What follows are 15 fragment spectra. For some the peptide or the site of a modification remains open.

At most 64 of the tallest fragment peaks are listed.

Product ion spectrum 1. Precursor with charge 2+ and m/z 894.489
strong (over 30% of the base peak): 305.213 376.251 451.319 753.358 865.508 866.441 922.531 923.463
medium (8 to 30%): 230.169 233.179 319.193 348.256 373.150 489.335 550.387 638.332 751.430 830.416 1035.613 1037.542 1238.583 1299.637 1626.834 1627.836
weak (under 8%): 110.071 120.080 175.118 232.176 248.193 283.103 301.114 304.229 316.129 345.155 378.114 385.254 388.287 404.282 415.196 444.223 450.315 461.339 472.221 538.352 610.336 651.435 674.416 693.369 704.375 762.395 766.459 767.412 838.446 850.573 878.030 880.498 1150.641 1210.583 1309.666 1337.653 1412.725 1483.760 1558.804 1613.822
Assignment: [+304.2071]-ALC[+45.9877]DLGPW[+31.9898]VK[+304.2071]
Posterior probability: 40%
Not ruled out: none
Fragment ions:
305.213  cleaved tag
316.129  internal-PW[+31.9898]
348.256  a1
373.150  internal-GPW[+31.9898]
376.251  b1
378.114  internal-LC[+45.9877]D
415.196  internal-PW[+31.9898]V
451.319  y1
461.339  a2
472.221  internal-GPW[+31.9898]V
489.335  b2
550.387  y2
610.336  a3
638.332  b3
751.430  y3-NH3
753.358  b4
838.446  a5
865.508  y4
866.441  b5
922.531  y5
923.463  b6
1035.613  y6
1150.641  y7
1210.583  a8
1238.583  b8
1299.637  y8
1309.666  a9
1337.653  b9
1412.725  y9

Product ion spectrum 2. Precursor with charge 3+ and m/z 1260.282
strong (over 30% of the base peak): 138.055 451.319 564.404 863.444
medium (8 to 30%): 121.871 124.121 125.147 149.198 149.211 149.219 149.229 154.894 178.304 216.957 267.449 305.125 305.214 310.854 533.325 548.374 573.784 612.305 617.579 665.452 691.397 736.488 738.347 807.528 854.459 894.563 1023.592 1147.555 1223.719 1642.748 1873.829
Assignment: (tmtpro)-EVSENM(ox)EAEAENQAESQTAEGTVESAATIK(tmtpro) isolated at M+1
Posterior probability: 85%
Not ruled out: none
Monoisotopic mass: 3776.8031 Da
Matched intensity: 43%
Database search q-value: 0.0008
Fragment ions:
305.214  cleaved tag
451.319  y1
533.325  b2
564.404  y2
665.452  y3
736.488  y4
807.528  y5
863.444  b5
894.563  y6
1023.592  y7
1223.719  y9

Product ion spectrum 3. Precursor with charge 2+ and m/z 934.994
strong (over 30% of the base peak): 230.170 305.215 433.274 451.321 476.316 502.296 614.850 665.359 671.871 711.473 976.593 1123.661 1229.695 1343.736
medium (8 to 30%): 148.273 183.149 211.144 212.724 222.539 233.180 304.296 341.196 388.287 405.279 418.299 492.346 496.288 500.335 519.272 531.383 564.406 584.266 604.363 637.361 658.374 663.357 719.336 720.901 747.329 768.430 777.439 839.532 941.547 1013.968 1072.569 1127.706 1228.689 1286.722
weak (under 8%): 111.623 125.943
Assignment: [+304.2071]-QC[+45.9877]YFHQFLK[+304.2071] isolated at M+1
Posterior probability: 90%
Not ruled out: none
Fragment ions:
305.215  cleaved tag
405.279  a1
433.274  b1
451.321  y1
564.406  y2
711.473  y3
839.532  y4
976.593  y5
1123.661  y6
1286.722  y7

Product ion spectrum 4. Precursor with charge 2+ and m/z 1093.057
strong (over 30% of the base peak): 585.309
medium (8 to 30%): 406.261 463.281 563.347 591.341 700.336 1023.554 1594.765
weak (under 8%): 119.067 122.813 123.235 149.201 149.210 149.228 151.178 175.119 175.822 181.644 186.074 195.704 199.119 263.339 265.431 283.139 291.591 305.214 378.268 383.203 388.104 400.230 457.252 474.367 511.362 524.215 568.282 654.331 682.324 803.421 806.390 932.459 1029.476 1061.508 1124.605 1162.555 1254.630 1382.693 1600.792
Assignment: (tmtpro)-TGQPDEETPLLN(deam)GAGPGAR
Posterior probability: 99%
Not ruled out: none
Monoisotopic mass: 2184.0983 Da
Matched intensity: 78%
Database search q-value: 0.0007
Fragment ions:
175.119  y1
283.139  internal-GQP
305.214  cleaved tag
378.268  a1
383.203  y4-NH3
400.230  y4
406.261  b1
457.252  y5
463.281  b2
563.347  a3
568.282  y7-NH3
585.309  y7
591.341  b3
700.336  y8
803.421  b5
932.459  b6
1023.554  y11
1061.508  b7
1124.605  y12
1162.555  b8
1382.693  y14
1594.765  y16
1600.792  b12

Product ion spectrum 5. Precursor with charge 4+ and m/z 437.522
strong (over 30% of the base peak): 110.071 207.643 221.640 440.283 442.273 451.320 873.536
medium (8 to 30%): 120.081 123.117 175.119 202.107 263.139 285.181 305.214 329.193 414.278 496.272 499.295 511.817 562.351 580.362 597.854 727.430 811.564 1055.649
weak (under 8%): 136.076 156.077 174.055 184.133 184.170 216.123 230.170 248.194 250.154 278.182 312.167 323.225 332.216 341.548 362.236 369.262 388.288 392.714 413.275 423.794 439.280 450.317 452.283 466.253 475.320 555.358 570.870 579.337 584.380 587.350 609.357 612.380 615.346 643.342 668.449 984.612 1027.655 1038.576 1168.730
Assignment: (tmtpro)-K(tmtpro)GW(kyn)ALLHPGR
Posterior probability: 40%
Not ruled out: none
Fragment ions:
110.071  imm(H)
175.119  y1
305.214  cleaved tag
312.167  y3-NH3
329.193  y3
369.262  b1 2+
466.253  y4
579.337  y5
984.612  b3
1027.655  a4
1055.649  b4
1168.730  b5

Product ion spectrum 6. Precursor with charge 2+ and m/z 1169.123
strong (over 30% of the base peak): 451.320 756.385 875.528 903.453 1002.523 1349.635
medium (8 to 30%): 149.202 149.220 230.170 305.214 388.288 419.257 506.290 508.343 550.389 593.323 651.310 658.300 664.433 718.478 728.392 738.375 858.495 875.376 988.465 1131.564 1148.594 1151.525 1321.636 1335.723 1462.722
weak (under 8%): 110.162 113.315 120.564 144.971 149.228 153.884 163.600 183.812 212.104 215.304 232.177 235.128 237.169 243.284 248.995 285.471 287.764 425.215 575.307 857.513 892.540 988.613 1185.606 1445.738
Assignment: (tmtpro)-NSSYFVEW(diox)IPNNVK(tmtpro)
Posterior probability: 90%
Not ruled out: none
Monoisotopic mass: 2336.2298 Da
Matched intensity: 67%
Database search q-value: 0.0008
Fragment ions:
212.104  internal-PN
305.214  cleaved tag
419.257  b1
425.215  internal-PNNV
451.320  y1
506.290  b2
550.389  y2
575.307  b3-H2O
593.323  b3
664.433  y3
728.392  a4
738.375  b4-H2O
756.385  b4
858.495  y5-NH3
875.528  y5
903.453  b5
988.613  y6
1002.523  b6
1131.564  b7
1321.636  a8
1335.723  y8
1349.635  b8
1462.722  b9

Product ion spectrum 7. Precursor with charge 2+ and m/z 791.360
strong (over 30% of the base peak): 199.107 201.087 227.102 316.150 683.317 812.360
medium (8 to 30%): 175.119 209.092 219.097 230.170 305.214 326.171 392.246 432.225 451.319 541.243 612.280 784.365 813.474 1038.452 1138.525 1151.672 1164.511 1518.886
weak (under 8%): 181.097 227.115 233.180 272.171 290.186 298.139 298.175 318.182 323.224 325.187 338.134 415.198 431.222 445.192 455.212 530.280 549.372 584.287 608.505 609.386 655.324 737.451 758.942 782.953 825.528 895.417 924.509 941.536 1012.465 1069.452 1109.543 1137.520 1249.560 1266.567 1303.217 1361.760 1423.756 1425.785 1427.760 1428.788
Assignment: [+304.2071]-SC[+45.9877]AAEPEVEPEA
Posterior probability: 90%
Not ruled out: none
Fragment ions:
199.107  internal-EP-CO
201.087  y2-H2O
209.092  internal-EP-H2O
219.097  y2
227.102  internal-EP
298.139  y3-H2O
305.214  cleaved tag
316.150  y3
326.171  internal-PEV
392.246  b1
445.192  y4
455.212  internal-EPEV
541.243  b2
584.287  a3
612.280  b3
655.324  a4
683.317  b4
784.365  a5
812.360  b5
1038.452  b7
1137.520  b8
1266.567  b9

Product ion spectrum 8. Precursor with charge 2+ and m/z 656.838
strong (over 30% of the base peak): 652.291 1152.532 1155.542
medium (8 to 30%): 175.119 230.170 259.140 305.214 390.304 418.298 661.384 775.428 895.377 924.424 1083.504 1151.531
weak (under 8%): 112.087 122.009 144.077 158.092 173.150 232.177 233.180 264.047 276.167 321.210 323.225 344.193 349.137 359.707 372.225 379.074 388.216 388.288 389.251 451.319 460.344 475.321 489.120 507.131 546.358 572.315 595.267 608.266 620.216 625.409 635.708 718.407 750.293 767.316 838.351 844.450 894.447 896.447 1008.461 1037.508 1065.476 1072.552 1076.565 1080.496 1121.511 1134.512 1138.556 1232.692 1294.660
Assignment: [+304.2071]-LGADGGC[+45.9877]ITR
Posterior probability: 90%
Not ruled out: none
Fragment ions:
112.087  imm(R-NH3)
158.092  y1-NH3
175.119  y1
259.140  y2-NH3
264.047  internal-GGC[+45.9877]
276.167  y2
305.214  cleaved tag
372.225  y3-NH3
379.074  internal-DGGC[+45.9877]
389.251  y3
390.304  a1
418.298  b1
475.321  b2
546.358  b3
595.267  y5
652.291  y6
661.384  b4
718.407  b5
750.293  y7-NH3
767.316  y7
775.428  b6
838.351  y8
895.377  y9
924.424  b7
1037.508  b8
1138.556  b9

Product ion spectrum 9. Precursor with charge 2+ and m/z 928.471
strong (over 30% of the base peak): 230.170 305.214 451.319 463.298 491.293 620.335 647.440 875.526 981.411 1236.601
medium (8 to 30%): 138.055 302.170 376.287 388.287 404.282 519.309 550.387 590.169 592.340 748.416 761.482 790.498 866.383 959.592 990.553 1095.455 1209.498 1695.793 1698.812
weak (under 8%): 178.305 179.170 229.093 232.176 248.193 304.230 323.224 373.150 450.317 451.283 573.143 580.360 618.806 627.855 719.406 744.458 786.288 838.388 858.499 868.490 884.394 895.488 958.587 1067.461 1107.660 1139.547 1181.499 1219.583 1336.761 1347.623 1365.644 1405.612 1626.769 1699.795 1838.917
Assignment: [+304.2071]-WEPC[+45.9877]N[+0.9840]NNPVK[+304.2071]
Posterior probability: 90%
Not ruled out: none
Fragment ions:
229.093  internal-NN
305.214  cleaved tag
451.319  y1
463.298  a1
491.293  b1
550.387  y2
590.169  internal-PC[+45.9877]N[+0.9840]NN
592.340  a2
618.806  y8 2+
620.335  b2
647.440  y3
744.458  y4-NH3
761.482  y4
838.388  a4
858.499  y5-NH3
866.383  b4
875.526  y5
981.411  b5
990.553  y6
1067.461  a6
1095.455  b6
1139.547  y7
1181.499  a7
1209.498  b7
1219.583  y8-NH3
1236.601  y8
1347.623  y9-H2O
1365.644  y9
1405.612  b9

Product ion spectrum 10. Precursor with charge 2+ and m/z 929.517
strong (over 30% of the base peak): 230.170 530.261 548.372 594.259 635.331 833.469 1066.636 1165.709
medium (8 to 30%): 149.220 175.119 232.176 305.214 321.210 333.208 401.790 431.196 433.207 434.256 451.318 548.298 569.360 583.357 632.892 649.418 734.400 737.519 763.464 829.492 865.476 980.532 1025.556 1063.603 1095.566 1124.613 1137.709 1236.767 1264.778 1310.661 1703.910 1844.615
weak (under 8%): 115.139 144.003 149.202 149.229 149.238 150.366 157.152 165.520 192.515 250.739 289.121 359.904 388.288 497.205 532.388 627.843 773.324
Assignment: (tmtpro)-ENSVVFN(deam)NTPK(tmtpro)
Posterior probability: 99%
Not ruled out: none
Monoisotopic mass: 1857.0129 Da
Matched intensity: 39%
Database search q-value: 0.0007
Fragment ions:
305.214  cleaved tag
434.256  b1
451.318  y1
548.298  b2
548.372  y2
635.331  b3
649.418  y3
734.400  b4
763.464  y4
833.469  b5
980.532  b6
1025.556  y6
1095.566  b7
1124.613  y7
1310.661  b9

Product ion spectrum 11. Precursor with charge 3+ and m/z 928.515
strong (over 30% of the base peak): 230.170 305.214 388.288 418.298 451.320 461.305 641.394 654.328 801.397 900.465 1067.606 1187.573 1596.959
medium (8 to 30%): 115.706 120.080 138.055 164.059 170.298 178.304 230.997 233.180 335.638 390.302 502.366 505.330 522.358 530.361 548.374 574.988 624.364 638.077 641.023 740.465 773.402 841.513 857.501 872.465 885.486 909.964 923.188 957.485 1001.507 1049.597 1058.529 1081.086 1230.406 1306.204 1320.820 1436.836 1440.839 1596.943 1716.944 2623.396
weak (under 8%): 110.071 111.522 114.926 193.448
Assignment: [+304.2071]-LSC[+45.9877]FVTGEPK[+304.2071]PETVW[+3.9949]K[+304.2071]
Posterior probability: 40%
Not ruled out: none
Fragment ions:
120.080  imm(F)
305.214  cleaved tag
390.302  a1
418.298  b1
451.320  y1
502.366  internal-PK[+304.2071]-CO
505.330  b2
530.361  internal-PK[+304.2071]
624.364  y2-NH3
641.394  y2
654.328  b3
740.465  y3
773.402  a4
801.397  b4
841.513  y4
857.501  internal-PK[+304.2071]PET
872.465  a5
900.465  b5
1001.507  b6
1049.597  y6-H2O
1058.529  b7
1067.606  y6
1187.573  b8
1596.959  y8
1716.944  b10

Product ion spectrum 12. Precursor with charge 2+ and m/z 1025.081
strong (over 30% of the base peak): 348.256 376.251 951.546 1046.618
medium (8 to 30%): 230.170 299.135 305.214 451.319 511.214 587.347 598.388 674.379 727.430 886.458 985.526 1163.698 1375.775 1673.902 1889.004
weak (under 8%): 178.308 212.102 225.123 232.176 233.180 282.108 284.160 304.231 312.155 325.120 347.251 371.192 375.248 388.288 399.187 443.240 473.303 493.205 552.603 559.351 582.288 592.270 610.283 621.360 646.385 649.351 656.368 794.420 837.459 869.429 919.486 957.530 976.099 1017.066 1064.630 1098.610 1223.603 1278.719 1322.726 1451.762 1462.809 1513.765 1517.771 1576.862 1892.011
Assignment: (tmtpro)-APNSPDVLE(-h2o)IEFK(tmtpro)
Posterior probability: 85%
Not ruled out: none
Monoisotopic mass: 2048.1439 Da
Matched intensity: 83%
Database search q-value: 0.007
Fragment ions:
212.102  internal-PN
225.123  internal-LE(-h2o)
299.135  internal-PNS
305.214  cleaved tag
312.155  internal-PDV
348.256  a1
376.251  b1
399.187  internal-SPDV
451.319  y1
473.303  b2
511.214  internal-PNSPD
559.351  a3
587.347  b3
598.388  y2
610.283  internal-PNSPDV
646.385  a4
649.351  internal-PDVLE(-h2o)I
656.368  b4-H2O
674.379  b4
727.430  y3
837.459  y12 2+
869.429  b6-NH3
886.458  b6
951.546  y5
957.530  a7
985.526  b7
1046.618  y6-H2O
1064.630  y6
1098.610  b8
1163.698  y7
1278.719  y8
1322.726  b10
1375.775  y9
1451.762  b11
1462.809  y10
1576.862  y11
1673.902  y12

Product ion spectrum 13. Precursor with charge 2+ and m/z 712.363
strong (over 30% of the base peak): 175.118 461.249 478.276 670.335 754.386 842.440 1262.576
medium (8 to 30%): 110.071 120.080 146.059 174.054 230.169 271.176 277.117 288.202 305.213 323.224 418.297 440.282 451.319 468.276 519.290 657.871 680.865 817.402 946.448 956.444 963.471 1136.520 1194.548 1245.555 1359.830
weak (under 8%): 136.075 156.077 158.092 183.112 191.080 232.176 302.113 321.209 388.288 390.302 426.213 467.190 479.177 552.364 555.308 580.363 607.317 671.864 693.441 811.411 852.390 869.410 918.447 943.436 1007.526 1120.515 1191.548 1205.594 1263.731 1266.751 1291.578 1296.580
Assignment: (tmtpro)-YSDFEW(kyn)LR
Posterior probability: 90%
Not ruled out: none
Monoisotopic mass: 1422.7104 Da
Matched intensity: 54%
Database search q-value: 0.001
Fragment ions:
120.080  imm(F)
136.075  imm(Y)
158.092  y1-NH3
175.118  y1
271.176  y2-NH3
277.117  internal-FE
288.202  y2
305.213  cleaved tag
440.282  a1
461.249  y3-NH3
467.190  internal-FEW(kyn)
468.276  b1
478.276  y3
479.177  internal-SDFE
555.308  b2
607.317  y4
670.335  b3
754.386  y5
817.402  b4
852.390  y6-NH3
869.410  y6
918.447  a5
946.448  b5
956.444  y7
1136.520  b6

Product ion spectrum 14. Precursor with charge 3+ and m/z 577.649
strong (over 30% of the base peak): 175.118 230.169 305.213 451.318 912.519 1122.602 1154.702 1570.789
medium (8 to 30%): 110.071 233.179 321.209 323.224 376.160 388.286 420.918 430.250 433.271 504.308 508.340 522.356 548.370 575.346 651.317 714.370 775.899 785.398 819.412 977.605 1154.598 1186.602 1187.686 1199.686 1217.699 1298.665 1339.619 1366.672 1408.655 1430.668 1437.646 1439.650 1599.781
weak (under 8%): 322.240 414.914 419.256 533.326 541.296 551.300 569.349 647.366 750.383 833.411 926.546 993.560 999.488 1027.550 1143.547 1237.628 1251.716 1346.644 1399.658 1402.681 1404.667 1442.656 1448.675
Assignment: (tmtpro)-QAAEDK(tmtpro)SW(diox)R
Posterior probability: 90%
Not ruled out: none
Monoisotopic mass: 1729.9244 Da
Matched intensity: 22%
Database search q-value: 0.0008
Fragment ions:
175.118  y1
305.213  cleaved tag
376.160  y2-NH3
433.271  b1
504.308  b2
575.346  b3
819.412  b5
912.519  y4
1027.550  y5
1251.716  b6
1298.665  y8

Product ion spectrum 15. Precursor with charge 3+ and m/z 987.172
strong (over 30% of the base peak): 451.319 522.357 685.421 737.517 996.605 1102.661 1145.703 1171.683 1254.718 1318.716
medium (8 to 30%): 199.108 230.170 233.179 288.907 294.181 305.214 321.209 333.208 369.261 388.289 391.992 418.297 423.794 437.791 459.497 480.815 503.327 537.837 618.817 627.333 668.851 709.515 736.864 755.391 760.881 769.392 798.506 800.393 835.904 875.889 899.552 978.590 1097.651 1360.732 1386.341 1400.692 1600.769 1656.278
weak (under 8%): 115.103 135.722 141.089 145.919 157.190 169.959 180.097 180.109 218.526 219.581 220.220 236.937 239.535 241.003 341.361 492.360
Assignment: [+304.2071]-K[+304.2071]HNNC[+47.9847]M[+15.9949]AEC[+45.9877]LTPTIYAK[+304.2071]
Posterior probability: 40%
Not ruled out: none
Fragment ions:
199.108  internal-TP
305.214  cleaved tag
369.261  b1 2+
437.791  b2 2+
451.319  y1
522.357  y2
618.817  b5-NH3 2+
627.333  b5 2+
685.421  y3
709.515  a1
737.517  b1
798.506  y4
899.552  y5
978.590  y6-H2O
996.605  y6
1097.651  y7
1102.661  b4
1400.692  b6
1600.769  b8

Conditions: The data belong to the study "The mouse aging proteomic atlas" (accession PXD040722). The sample material stems from Mus musculus. Digestion enzyme: trypsin. Instrument = Orbitrap Fusion Lumos.